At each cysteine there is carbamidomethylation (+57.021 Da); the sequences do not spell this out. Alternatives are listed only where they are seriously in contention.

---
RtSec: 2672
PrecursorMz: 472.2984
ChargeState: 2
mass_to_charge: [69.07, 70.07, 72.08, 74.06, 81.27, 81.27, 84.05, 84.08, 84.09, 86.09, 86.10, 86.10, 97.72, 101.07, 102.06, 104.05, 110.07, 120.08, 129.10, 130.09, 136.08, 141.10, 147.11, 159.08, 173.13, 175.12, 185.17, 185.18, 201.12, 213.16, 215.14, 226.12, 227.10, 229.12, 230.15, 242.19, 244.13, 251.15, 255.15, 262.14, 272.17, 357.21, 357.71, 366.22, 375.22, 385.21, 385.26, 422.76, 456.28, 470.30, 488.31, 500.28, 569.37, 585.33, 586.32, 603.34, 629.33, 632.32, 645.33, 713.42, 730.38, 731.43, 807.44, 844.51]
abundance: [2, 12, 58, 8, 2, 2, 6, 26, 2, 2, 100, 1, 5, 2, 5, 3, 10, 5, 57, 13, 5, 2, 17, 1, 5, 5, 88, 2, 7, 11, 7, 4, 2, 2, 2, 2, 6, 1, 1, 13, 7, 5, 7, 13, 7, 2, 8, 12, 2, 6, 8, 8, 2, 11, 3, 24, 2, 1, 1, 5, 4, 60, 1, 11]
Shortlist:
1. VIKDILDK	secure
Formula: C43H78N10O13
Calculated monoisotopic mass: 942.5750 Da
Error: +7.7 ppm
Cleavages seen: 7 of 7
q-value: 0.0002
Neutral mass: 942.582 Da
Residues the ladder does not order: none
Interpreted peaks:
ion	m/z
imm(L/I)	86.10
a2	185.17
y6	731.43
imm(V)	72.08
y1-H2O	129.10
imm(K-NH3)	84.08
y5	603.34
y1	147.11
y6 2+	366.22
y1-NH3	130.09
y2	262.14
y7 2+	422.76
y7	844.51
y5-H2O	585.33
b2	213.16
y4	488.31
y3	375.22
internal DI-CO	201.12
y6-NH3 2+	357.71
y4-H2O	470.30
y2-H2O	244.13
y3-H2O	357.21
y6-H2O	713.42
b4	456.28
internal DI	229.12
internal IK	242.19
b5	569.37
Probable co-eluting peptide: TKQDLTTEDIPR, charge 3, m/z 472.92; its peaks: y1 175.12, b2 230.15, y2 272.17, y3 385.26, y4 500.28, b5 586.32, y5 629.33, y6 730.38

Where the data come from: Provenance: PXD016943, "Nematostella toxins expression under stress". organism=Nematostella vectensis. Sample conditions: material: whole polyps (3 females pooled); strain: North Carolina population; treatment: control (20 °C, normal conditions). Proteins were digested with trypsin. The peptide ions were fragmented by HCD; the mass spectrometer was Q Exactive.